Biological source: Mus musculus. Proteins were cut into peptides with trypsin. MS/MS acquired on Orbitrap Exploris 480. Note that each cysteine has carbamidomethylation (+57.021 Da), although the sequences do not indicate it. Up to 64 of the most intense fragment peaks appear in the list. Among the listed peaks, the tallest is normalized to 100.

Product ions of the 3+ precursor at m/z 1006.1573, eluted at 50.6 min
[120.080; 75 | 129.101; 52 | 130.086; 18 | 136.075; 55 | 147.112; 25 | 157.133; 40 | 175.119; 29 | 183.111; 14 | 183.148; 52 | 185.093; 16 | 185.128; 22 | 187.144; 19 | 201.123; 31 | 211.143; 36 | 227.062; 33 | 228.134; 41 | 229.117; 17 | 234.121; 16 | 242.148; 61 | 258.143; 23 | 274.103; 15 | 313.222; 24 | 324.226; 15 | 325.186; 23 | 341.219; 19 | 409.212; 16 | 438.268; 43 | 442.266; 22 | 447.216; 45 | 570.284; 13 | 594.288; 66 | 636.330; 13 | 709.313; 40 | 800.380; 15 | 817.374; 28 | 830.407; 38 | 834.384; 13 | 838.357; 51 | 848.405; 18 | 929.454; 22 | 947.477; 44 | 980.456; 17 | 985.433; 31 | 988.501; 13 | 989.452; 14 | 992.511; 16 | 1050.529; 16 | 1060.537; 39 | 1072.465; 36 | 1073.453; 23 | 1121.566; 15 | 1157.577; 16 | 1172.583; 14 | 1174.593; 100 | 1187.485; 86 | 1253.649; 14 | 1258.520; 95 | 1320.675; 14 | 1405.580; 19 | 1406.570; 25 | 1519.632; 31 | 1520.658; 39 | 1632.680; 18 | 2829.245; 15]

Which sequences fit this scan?
ALGVTGDFSVLNPLLNFADSFEDFGNEK (99%)

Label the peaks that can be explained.
y1 at 147.112; y4 at 447.216; y5 at 594.288; y6 at 709.313; y7 at 838.357; y8 at 985.433; y9 at 1072.465; y10 at 1187.485; y11 at 1258.520; y12 at 1405.580; y13 at 1519.632; b2 at 185.128; b3 at 242.148; b4 at 341.219; b5 at 442.266; b9 at 848.405; b10 at 947.477; b12 at 1174.593; y1-18 at 129.101; y1-17 at 130.086; y2-18 at 258.143; b9-18 at 830.407; b12-17 at 1157.577; b13-18 at 1253.649; a2 at 157.133; a4 at 313.222; int(VT-18) at 183.111; int(PL-28) at 183.148; int(VT) at 201.123; int(PL) at 211.143; int(LN) at 228.134; int(TGD) at 274.103; int(PLL) at 324.226; int(LNP) at 325.186; int(LNPL) at 438.268; imm F at 120.080